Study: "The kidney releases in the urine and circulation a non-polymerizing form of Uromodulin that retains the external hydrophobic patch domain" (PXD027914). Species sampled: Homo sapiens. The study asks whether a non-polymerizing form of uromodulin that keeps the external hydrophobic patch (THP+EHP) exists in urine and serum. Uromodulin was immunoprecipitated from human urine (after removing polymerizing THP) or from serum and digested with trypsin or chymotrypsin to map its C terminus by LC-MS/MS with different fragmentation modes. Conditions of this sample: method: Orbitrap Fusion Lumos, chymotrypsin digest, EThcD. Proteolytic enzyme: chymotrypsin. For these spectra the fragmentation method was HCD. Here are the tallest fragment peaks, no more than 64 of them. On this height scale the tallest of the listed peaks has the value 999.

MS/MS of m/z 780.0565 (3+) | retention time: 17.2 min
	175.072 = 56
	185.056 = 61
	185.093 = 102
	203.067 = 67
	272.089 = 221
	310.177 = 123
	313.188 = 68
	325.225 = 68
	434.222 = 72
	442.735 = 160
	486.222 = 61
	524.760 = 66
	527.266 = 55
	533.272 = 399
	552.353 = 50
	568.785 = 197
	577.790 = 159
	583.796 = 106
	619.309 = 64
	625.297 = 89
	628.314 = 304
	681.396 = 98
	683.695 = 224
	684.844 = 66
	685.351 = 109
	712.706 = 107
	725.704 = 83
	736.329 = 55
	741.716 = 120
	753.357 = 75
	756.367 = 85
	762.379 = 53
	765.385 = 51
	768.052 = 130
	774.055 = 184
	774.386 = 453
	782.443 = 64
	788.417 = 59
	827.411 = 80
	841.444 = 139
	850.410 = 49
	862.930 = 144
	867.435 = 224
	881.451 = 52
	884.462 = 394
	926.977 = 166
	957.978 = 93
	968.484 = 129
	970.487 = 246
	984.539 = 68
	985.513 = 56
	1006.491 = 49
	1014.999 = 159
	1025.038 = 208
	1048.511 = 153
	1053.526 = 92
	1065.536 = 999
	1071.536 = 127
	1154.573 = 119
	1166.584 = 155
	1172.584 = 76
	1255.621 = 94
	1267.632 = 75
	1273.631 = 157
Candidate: DSSPVKAGVETTTPSKQSNNKY (99%)
Modified residues: none
Formula: C98H160N28O38
Monoisotopic mass: 2337.1448 Da
Mass error: +1.2 ppm
Share of listed intensity explained: 79%
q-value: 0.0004
Termini: one end was not made by the enzyme
Stretches of unproven order: P4-V5, G8-V9, S18-N19, K21-Y22
Interpreted peaks:
	175.072 = 56 a(2)
	185.056 = 61 b(2)-H2O
	185.093 = 102 int(SP)
	203.067 = 67 b(2)
	272.089 = 221 b(3)-H2O
	310.177 = 123 y(2)
	313.188 = 68 int(PSK)
	325.225 = 68 int(PVK)
	434.222 = 72 ?
	442.735 = 160 ?
	486.222 = 61 b(5)
	524.760 = 66 y(9)-NH3 2+
	527.266 = 55 b(11)-H2O 2+
	533.272 = 399 y(9) 2+
	552.353 = 50 int(PVKAGV)
	568.785 = 197 ?
	577.790 = 159 b(12)-H2O 2+
	583.796 = 106 y(10) 2+
	619.309 = 64 ?
	625.297 = 89 y(5)
	628.314 = 304 b(13)-H2O 2+
	681.396 = 98 ?
	683.695 = 224 y(19) 3+
	684.844 = 66 y(12) 2+
	685.351 = 109 b(7)
	712.706 = 107 y(20) 3+
	725.704 = 83 ?
	736.329 = 55 y(6)-NH3
	741.716 = 120 y(21) 3+
	753.357 = 75 y(6)
	756.367 = 85 ?
	762.379 = 53 ?
	765.385 = 51 ?
	768.052 = 130 ?
	774.055 = 184 precursor-H2O 3+
	774.386 = 453 precursor-NH3 3+
	782.443 = 64 ?
	788.417 = 59 ?
	827.411 = 80 y(15) 2+
	841.444 = 139 b(9)
	850.410 = 49 ?
	862.930 = 144 y(16) 2+
	867.435 = 224 ?
	881.451 = 52 y(7)
	884.462 = 394 ?
	926.977 = 166 y(17) 2+
	957.978 = 93 b(19) 2+
	968.484 = 129 y(8)
	970.487 = 246 b(10)
	984.539 = 68 ?
	985.513 = 56 ?
	1006.491 = 49 b(20)-NH3 2+
	1014.999 = 159 b(20) 2+
	1025.038 = 208 y(19) 2+
	1048.511 = 153 y(9)-NH3
	1053.526 = 92 b(11)-H2O
	1065.536 = 999 y(9)
	1071.536 = 127 b(11)
	1154.573 = 119 b(12)-H2O
	1166.584 = 155 y(10)
	1172.584 = 76 b(12)
	1255.621 = 94 b(13)-H2O
	1267.632 = 75 y(11)
	1273.631 = 157 b(13)